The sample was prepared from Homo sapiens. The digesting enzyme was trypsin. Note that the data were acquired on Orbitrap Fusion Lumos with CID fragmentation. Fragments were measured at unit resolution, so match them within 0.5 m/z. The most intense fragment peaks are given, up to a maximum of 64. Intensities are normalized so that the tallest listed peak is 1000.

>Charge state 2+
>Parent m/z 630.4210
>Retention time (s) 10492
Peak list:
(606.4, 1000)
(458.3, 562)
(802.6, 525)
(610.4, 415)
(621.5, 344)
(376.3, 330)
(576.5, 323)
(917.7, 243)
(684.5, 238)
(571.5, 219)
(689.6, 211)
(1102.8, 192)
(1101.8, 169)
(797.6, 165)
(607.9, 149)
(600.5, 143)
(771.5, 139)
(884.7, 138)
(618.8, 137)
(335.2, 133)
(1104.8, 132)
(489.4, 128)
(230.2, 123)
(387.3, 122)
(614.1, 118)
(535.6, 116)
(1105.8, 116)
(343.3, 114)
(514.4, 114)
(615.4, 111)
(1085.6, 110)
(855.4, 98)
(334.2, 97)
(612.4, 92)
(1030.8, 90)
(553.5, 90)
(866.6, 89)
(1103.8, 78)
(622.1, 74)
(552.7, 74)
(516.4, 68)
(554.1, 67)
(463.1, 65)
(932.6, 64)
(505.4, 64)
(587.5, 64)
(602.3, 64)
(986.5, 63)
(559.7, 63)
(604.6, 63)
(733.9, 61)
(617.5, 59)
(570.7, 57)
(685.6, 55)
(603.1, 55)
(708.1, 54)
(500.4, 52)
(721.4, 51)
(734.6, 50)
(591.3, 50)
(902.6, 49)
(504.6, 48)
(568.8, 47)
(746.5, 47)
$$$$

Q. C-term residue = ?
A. Residue: lysine (K).

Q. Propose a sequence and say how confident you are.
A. (tmt)-LDLLSLK(tmt) 95%

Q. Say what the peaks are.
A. b1 343.3 | y1 376.3 | b2 458.3 | y2 489.4 | b3-H2O 553.5 | b3 571.5 | y3 576.5 | precursor-H2O^2+ 621.5 | b4 684.5 | b4 iso1 685.6 | y4 689.6 | b5 771.5 | y5 802.6 | b6-H2O 866.6 | b6 884.7 | y6 917.7

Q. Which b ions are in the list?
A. b1, b2, b3, b4, b5 and b6.

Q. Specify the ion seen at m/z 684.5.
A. m/z 684.5 = b4; the first 4 residues (LDLL), charge 1+.

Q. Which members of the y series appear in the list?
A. y1, y2, y3, y4, y5 and y6.

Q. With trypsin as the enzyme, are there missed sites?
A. Count: 0.